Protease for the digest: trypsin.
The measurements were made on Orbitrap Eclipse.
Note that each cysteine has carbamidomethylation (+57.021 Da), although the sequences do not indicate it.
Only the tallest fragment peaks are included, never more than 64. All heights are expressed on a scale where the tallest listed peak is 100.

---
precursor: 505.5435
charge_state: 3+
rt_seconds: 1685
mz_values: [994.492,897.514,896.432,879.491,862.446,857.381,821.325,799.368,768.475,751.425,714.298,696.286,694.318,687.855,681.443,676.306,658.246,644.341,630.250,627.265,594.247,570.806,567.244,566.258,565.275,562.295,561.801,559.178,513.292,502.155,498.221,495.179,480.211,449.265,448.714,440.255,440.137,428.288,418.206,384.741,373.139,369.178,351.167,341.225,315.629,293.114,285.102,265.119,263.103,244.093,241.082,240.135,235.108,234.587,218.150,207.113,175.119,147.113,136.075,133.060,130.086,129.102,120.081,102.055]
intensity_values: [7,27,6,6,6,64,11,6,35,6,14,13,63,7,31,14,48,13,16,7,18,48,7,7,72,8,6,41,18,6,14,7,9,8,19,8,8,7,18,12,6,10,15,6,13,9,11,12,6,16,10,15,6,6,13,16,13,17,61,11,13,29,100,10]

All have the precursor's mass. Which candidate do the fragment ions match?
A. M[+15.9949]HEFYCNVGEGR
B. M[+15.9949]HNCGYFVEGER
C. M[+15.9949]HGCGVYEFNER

Best fit: C

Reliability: 0.99
What each peak is:
102.055: immonium E
120.081: immonium F
136.075: immonium Y
175.119: y1
244.093: int(NE)
265.119: int(YE-CO)
285.102: b2
293.114: int(YE)
418.206: y3
495.179: b5-CH4SO
502.155: b4
559.178: b5
565.275: y4
594.247: b6-CH4SO
630.250: a6
658.246: b6
676.306: y5-H2O
694.318: y5
857.381: y6
Probable second peptide in the scan: EKEEESFDQESPRPIAK (4+, m/z 505.50): y1 147.113, y2 218.150, y4 428.288, y6 681.443, y7 768.475, y8 897.514